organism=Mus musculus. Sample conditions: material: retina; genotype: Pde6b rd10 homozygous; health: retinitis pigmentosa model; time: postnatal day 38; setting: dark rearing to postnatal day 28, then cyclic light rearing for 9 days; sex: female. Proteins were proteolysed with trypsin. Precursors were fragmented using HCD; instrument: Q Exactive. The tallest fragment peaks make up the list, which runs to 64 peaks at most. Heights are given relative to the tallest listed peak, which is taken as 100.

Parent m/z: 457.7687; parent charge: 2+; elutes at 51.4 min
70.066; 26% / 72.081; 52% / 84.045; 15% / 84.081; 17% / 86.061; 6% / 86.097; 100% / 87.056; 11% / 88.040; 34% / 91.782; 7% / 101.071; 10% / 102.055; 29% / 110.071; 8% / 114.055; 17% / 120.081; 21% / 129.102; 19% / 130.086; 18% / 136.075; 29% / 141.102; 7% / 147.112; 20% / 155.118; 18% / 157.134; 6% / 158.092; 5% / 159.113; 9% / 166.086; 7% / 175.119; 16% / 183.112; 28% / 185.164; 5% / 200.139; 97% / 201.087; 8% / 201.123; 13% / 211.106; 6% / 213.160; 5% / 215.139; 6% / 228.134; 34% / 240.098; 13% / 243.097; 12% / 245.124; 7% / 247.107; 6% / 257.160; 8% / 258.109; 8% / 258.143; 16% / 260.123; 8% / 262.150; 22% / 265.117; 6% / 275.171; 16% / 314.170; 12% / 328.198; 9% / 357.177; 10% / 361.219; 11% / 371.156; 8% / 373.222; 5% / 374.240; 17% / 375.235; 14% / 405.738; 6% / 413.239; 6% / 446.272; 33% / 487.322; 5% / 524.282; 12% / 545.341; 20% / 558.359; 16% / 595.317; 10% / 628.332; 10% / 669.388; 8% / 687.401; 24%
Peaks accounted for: 72.081 V immonium, 84.045 E-H2O immonium, 84.081 K-NH3 immonium, 86.097 L/I immonium, 87.056 a1, 101.071 Q immonium, 102.055 E immonium, 129.102 y1-H2O, 130.086 y1-NH3, 147.112 y1, 185.164 IV-CO internal, 200.139 a2, 201.087 EA internal, 211.106 b2-NH3, 213.160 IV internal, 228.134 b2, 257.160 y2-H2O, 258.143 y2-NH3, 275.171 y2, 314.170 LEA internal, 357.177 b3, 374.240 y3, 413.239 EAIV internal, 487.322 y4, 558.359 y5, 669.388 y6-H2O, 687.401 y6
Hits:
* NLEAIVQK (confidence 0.99)
Modified residues: none; Molecular formula: C40H71N11O13; Theoretical neutral mass: 913.5233 Da; Mass error: -0.5 ppm; Backbone bonds with an ion: 6 of 7; Source protein: NADP-dependent malic enzyme (Me1, P06801); Protein positions: 363-370; Protein's organism: Mus musculus; Neutral mass: 913.523 Da